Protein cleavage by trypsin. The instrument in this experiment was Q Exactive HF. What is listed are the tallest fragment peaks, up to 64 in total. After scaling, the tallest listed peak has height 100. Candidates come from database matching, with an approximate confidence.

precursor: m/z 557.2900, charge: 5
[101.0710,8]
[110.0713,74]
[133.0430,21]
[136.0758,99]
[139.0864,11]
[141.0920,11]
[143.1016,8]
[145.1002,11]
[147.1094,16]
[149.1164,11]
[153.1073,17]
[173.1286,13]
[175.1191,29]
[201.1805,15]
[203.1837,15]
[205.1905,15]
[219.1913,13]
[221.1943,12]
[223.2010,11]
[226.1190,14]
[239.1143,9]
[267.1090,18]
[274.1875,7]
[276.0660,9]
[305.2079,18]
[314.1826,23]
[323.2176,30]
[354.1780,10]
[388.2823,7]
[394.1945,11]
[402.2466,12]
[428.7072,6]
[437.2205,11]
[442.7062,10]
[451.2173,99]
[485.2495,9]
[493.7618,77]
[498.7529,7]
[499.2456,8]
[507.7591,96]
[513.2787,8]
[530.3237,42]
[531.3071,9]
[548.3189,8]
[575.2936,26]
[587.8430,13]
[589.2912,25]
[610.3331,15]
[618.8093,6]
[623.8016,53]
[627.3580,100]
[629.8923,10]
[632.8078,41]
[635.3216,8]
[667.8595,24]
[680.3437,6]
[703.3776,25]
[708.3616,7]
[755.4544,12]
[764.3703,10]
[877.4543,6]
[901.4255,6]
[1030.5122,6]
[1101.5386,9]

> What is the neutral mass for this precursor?
2781.414 Da, found by subtracting 1.00728 from the m/z and multiplying the difference by 5.

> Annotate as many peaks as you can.
175.1191: y1, 274.1875: y2, 402.2466: y3, 627.3580: y5, 314.1826: y5++, 530.3237: y6++, 587.8430: y7++, 667.8595: y8++, 703.3776: y9++, 394.1945: b4++, 901.4255: b5, 451.2173: b5++, 507.7591: b6++, 589.2912: b7++, 632.8078: b8++, 513.2787: y4-NH3, 610.3331: y5-NH3, 442.7062: b5-NH3++, 498.7529: b6-H2O++, 499.2456: b6-NH3++, 623.8016: b8-H2O++, 680.3437: b9-H2O++, 226.1190: int PQ, 276.0660: int C(+57.02)D, 354.1780: int PQQ, 708.3616: int C(+57.02)DK(+304.21), 101.0710: immonium Q, 110.0713: immonium H, 133.0430: immonium C(cam), 136.0758: immonium Y

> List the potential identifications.
1. (+304.21)-HESENLYSIAC(+57.02)DK(+304.21)PQQVR (confidence 0.99)